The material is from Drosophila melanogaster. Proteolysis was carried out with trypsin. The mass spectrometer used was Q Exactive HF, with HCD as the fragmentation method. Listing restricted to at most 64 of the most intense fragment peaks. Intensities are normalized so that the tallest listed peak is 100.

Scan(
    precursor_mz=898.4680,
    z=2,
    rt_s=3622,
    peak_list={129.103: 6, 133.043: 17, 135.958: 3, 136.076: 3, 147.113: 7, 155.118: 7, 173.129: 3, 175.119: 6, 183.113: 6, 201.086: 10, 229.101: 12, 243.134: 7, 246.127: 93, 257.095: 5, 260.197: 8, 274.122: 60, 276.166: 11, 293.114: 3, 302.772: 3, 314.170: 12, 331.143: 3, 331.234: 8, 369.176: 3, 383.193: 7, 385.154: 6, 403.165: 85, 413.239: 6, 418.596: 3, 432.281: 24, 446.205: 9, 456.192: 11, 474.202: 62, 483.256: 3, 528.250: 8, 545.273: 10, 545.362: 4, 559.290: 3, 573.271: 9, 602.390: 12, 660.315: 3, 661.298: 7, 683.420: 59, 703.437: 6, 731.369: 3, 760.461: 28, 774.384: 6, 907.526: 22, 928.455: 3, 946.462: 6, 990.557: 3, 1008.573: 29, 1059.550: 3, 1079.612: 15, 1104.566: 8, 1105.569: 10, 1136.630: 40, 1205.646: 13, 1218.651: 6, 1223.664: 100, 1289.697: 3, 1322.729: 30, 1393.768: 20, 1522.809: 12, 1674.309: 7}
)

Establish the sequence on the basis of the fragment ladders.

Neutral mass 1794.921 Da (precursor m/z 898.4680, 2+).

With water plus a proton (19.018) as the starting point, the y ladder from the C-terminus reads:
y1 147.113: +128.095 = K
y2 260.197: +113.084 = L/I
y3 331.234: +71.037 = A
y4 432.281: +101.047 = T
y5 545.362: +113.081 = L/I
y6 602.390: +57.028 = G
y7 703.437: +101.047 = T
y8 760.461: +57.024 = G
y9 907.526: +147.065 = F
y10 1008.573: +101.047 = T
y11 1079.612: +71.039 = A
y12 1136.630: +57.018 = G
y13 1223.664: +87.034 = S
y14 1322.729: +99.065 = V
y15 1393.768: +71.039 = A
y16 1522.809: +129.041 = E
From: last y ion; to: whole peptide (MH+); difference: 273.12 = maybe C(+57.02) + L/I, or S + W; order not shown

We read the b series from the N-terminus, starting from a proton (1.007):
b2 274.122: +273.115 = maybe C(+57.02) + L/I, or S + W; order not shown
b3 403.165: +129.043 = E
b4 474.202: +71.037 = A
b5 573.271: +99.069 = V

Partial sequence: (273.115 Da)EAVSGATFGTGLTALK. Read L as L or I.

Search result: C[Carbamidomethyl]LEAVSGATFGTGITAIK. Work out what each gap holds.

273.115 Da is C[Carbamidomethyl]L, whose residues add up to 273.115.
Whole peptide: calculated 1794.919 Da, measured 1794.921.

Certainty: firm
Marked peaks:
| m/z | ion |
|---|---|
| 147.113 | y1 |
| 260.197 | y2 |
| 331.234 | y3 |
| 432.281 | y4 |
| 545.362 | y5 |
| 602.390 | y6 |
| 703.437 | y7 |
| 760.461 | y8 |
| 907.526 | y9 |
| 1008.573 | y10 |
| 1079.612 | y11 |
| 1136.630 | y12 |
| 1223.664 | y13 |
| 1322.729 | y14 |
| 1393.768 | y15 |
| 1522.809 | y16 |
| 274.122 | b2 |
| 403.165 | b3 |
| 474.202 | b4 |
| 573.271 | b5 |
| 129.103 | y1-H2O |
| 990.557 | y10-H2O |
| 1205.646 | y13-H2O |
| 385.154 | b3-H2O |
| 456.192 | b4-H2O |
| 133.043 | a1 |
| 246.127 | a2 |
| 446.205 | a4 |
| 545.273 | a5 |
| 201.086 | int. EA |
| 243.134 | int. LE |
| 314.170 | int. LEA |
| 413.239 | int. LEAV |